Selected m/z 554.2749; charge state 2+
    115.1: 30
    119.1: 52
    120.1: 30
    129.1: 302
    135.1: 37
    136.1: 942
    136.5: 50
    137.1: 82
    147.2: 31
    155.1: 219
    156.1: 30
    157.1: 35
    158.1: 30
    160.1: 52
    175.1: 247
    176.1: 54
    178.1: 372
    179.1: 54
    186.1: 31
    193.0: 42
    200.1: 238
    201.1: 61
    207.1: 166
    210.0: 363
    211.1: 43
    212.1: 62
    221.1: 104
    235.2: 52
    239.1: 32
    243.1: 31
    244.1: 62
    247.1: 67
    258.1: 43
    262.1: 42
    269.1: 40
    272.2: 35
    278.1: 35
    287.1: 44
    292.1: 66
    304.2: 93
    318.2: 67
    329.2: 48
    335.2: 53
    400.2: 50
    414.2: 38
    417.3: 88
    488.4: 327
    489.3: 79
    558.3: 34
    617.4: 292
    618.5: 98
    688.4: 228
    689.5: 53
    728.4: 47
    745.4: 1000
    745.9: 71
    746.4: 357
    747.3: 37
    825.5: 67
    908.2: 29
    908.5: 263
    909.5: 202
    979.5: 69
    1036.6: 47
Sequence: AGAYGAEALER
How sure: 0.99
Not ruled out: none found
Modified residues: none; Precursor mass error: -0.4 ppm; Explained intensity: 57%; Cleavages seen: 10 of 10; Observed mass: 1106.535 Da; Termini: one end was not made by the enzyme; Order not shown by the fragments: none
Peak annotations:
- b(2), 129.1
- immonium Y, 136.1
- y(1)-H2O, 157.1
- y(1), 175.1
- b(3), 200.1
- y(2)-NH3, 287.1
- y(2), 304.2
- a(4), 335.2
- y(3)-NH3, 400.2
- y(3), 417.3
- y(4), 488.4
- y(4) isotope, 489.3
- y(5), 617.4
- y(5) isotope, 618.5
- y(6), 688.4
- y(6) isotope, 689.5
- y(7)-NH3, 728.4
- y(7), 745.4
- y(8), 908.5
- y(9), 979.5
- y(10), 1036.6

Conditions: Digestion: trypsin. For these spectra the fragmentation method was HCD. Expect fragment mass errors of up to 0.5 m/z.